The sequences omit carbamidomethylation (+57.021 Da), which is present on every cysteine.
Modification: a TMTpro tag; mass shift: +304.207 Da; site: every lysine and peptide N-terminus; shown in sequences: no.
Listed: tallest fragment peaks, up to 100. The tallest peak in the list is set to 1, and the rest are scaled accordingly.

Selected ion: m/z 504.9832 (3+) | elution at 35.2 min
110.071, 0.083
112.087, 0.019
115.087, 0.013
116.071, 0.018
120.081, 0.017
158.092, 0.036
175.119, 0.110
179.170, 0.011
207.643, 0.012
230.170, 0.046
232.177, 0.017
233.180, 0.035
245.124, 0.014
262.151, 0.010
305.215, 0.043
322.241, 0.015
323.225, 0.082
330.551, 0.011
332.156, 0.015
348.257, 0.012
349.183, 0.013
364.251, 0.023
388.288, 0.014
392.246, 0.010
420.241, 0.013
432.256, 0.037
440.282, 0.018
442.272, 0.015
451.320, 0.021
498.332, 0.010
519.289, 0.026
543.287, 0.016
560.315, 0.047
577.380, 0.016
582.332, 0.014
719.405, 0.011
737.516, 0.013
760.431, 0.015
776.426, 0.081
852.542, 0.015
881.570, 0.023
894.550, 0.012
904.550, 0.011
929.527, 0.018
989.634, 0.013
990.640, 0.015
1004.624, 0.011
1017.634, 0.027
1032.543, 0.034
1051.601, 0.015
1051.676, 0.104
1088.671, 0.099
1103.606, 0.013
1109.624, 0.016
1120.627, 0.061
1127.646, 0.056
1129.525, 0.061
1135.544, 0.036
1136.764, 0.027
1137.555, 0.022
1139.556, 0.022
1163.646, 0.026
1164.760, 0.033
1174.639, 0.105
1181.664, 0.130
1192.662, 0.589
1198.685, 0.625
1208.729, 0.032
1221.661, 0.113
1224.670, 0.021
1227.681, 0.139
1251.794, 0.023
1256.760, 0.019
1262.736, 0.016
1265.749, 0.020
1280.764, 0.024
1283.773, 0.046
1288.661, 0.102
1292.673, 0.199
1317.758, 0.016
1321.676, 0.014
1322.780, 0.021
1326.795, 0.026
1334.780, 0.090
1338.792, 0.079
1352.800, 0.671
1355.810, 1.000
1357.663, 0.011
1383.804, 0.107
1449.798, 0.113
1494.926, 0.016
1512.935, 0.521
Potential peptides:
1. KGSLGISSR, probable, 90%
Elemental formula: C53[13C]14H119N15[15N]4O19; Matched intensity: 17%; Bonds covered: 8 of 8; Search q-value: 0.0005; Taxon: Rattus norvegicus; Precursor neutral mass: 1511.928 Da; Residues the ladder does not order: none
Peak assignments:
* 175.119 = y1
* 262.151 = y2
* 349.183 = y3
* 519.289 = y5
* 719.405 = y7
* 776.426 = y8
* 737.516 = b1
* 881.570 = b3
* 1051.676 = b5
* 1164.760 = b6
* 1251.794 = b7
* 158.092 = y1-NH3
* 245.124 = y2-NH3
* 332.156 = y3-NH3
* 1136.764 = a6
* 1512.935 = precursor
* 112.087 = immonium R-NH3
* 305.215 = cleaved tag

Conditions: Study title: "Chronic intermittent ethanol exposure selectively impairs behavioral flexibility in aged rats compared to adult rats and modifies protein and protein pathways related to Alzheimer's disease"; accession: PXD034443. Sample species: Rattus norvegicus. For digestion, trypsin was used. Run on Q Exactive HF.